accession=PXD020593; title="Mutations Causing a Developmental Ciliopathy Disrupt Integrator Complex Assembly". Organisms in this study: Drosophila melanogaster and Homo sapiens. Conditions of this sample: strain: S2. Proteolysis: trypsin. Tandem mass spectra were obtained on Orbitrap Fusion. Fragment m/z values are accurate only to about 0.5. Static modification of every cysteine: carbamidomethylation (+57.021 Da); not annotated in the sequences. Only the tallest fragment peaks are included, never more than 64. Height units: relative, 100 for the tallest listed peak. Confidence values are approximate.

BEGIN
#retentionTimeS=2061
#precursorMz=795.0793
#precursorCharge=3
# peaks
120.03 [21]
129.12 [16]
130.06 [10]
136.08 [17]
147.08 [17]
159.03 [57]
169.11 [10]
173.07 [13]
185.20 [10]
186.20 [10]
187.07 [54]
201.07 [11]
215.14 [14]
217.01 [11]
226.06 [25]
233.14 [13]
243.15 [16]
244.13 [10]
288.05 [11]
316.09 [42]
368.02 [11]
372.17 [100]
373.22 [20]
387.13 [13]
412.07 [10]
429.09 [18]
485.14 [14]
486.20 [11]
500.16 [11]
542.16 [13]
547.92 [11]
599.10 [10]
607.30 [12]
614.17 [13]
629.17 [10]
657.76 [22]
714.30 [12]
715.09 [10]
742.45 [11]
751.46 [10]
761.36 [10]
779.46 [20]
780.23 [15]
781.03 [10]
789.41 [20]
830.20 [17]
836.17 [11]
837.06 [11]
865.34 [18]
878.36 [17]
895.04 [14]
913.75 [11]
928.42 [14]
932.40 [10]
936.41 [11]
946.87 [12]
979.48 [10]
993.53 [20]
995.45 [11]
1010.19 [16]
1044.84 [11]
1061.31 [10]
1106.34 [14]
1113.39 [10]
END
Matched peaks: 147.08 y1, 372.17 y3, 485.14 y4, 243.15 y4++, 865.34 y7, 1113.39 y9, 878.36 y15++, 187.07 b2, 316.09 b3, 429.09 b4, 542.16 b5, 928.42 b9, 779.46 b15-H2O++, 159.03 a2, 288.05 a3, 136.08 imm Y, 373.22 y3 isotope
Assignment: SVEILSSLVLQTTM[Oxidation]GCYLPQK
Match confidence: 99%
Could also be: none
Modified residues: oxidation on M14
Elemental formula: C104H175N25O34S2
Calculated mass: 2382.2175 Da
Backbone bonds with an ion: 11 of 20
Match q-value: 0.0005
Source protein: Integrator complex subunit 7 (defl, Q9VT41)
Location: 520-540
Protein's organism: Drosophila melanogaster